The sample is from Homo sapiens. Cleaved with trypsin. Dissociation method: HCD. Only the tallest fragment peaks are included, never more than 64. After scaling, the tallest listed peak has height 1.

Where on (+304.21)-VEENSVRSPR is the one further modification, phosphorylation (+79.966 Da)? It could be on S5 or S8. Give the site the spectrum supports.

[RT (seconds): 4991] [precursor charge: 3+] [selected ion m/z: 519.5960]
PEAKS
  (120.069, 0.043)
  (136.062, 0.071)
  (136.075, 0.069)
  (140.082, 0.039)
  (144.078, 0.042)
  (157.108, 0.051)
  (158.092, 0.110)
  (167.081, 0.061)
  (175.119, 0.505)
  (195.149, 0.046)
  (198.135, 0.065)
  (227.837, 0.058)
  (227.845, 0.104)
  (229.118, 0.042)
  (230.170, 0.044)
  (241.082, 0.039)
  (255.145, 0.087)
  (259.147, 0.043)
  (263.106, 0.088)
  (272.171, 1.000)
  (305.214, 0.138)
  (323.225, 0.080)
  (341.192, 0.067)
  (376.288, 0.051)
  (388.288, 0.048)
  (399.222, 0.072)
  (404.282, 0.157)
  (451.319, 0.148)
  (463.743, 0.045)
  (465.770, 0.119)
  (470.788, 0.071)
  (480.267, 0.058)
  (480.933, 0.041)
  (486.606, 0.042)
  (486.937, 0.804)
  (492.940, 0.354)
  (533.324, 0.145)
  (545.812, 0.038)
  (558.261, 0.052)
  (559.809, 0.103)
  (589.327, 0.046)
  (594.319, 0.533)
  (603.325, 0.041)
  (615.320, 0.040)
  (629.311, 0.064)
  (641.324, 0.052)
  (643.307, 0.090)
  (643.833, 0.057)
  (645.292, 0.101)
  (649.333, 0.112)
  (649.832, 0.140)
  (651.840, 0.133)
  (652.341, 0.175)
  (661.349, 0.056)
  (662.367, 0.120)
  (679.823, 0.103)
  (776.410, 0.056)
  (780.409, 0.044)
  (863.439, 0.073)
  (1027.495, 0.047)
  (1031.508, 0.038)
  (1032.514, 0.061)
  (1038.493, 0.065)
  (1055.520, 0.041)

The modification is located at S8, i.e. (+304.21)-VEENSVRS(+79.97)PR. For b7^2 at 559.809 and b5 at 863.439, S8 gives a match and placement on S5 gives none.

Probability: 99%
Assignments:
y1: 175.119
y2: 272.171
b1: 404.282
b2: 533.324
b3: 662.367
b4: 776.410
b5: 863.439
b7^2: 559.809
b8^2: 643.307
y1-H2O: 157.108
y1-NH3: 158.092
y2-NH3: 255.145
y3-H3PO4: 341.192
y7-H3PO4^2: 399.222
y8-H3PO4^2: 463.743
y9-H3PO4: 1055.520
b8-H3PO4^2: 594.319
a1: 376.288
precursor-H3PO4^3: 486.937
cleaved tag: 305.214